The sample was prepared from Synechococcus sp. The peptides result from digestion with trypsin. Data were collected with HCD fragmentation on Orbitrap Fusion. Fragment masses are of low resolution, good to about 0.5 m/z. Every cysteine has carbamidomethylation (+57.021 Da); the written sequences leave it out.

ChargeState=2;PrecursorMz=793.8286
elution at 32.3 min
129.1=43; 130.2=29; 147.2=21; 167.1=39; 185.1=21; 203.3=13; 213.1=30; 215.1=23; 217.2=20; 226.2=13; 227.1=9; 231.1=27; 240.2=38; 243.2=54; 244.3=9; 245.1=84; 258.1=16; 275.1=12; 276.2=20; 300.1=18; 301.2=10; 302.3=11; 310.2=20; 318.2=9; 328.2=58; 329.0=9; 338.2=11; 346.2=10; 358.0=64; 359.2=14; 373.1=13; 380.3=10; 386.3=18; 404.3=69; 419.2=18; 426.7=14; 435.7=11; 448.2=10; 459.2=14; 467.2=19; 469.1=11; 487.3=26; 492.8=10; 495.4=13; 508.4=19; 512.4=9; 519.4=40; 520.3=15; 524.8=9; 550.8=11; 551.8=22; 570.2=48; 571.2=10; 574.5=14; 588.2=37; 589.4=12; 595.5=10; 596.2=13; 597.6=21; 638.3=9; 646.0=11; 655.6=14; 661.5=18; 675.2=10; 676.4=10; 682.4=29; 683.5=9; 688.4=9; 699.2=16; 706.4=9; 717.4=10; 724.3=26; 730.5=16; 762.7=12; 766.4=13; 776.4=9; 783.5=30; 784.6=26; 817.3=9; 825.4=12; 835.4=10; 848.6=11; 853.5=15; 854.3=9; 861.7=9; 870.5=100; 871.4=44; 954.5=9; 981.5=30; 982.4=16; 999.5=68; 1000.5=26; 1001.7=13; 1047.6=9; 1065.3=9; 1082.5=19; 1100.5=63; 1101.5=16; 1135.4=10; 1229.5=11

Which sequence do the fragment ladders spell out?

The precursor ion at m/z 793.8286 carries charge 2+, so its neutral mass is 1585.643 Da.

The y series is read from the C-terminus and starts from water plus a proton (19.018):
y1 147.2: +128.2 = K/Q
y2 276.2: +129.0 = E
y3 404.3: +128.1 = K/Q
y4 519.4: +115.1 = D
y5 682.4: +163.0 = Y
y6 783.5: +101.1 = T
y7 870.5: +87.0 = S
y8 999.5: +129.0 = E
y9 1100.5: +101.0 = T
y10 1229.5: +129.0 = E
From: last y ion; to: whole peptide (MH+); difference: 357.1 = a gap (residues unknown)

b series read N-terminus first; origin at a proton (1.007):
b2 243.2: +242.2 = possibly E + L/I, or K/Q + N
b3 358.0: +114.8 = D
b4 487.3: +129.3 = E
b5 588.2: +100.9 = T

Together the steps give <gap 242.2>DETESTYD(K/Q)E(K/Q), with each open stretch written as its mass.

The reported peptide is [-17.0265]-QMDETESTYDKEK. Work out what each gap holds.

Gap 242.2 -> [-17.0265]-QM (242.073)
The peptide's calculated mass is 1585.645 Da.

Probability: 99%
Fragment annotation:
y1 147.2
y2 276.2
y3 404.3
y4 519.4
y5 682.4
y6 783.5
y7 870.5
y8 999.5
y9 1100.5
y9^2+ 550.8
y10 1229.5
b2 243.2
b3 358.0
b4 487.3
b5 588.2
y1-H2O 129.1
y3-H2O 386.3
y7-NH3 853.5
y8-H2O 981.5
b2-NH3 226.2
b4-H2O 469.1
b5-H2O 570.2
a2 215.1
a4 459.2
b3 13C 359.2
y4 13C 520.3
y5 13C 683.5
y7-NH3 13C 854.3
y7 13C 871.4
y8-H2O 13C 982.4
y8 13C 1000.5
y9 13C 1101.5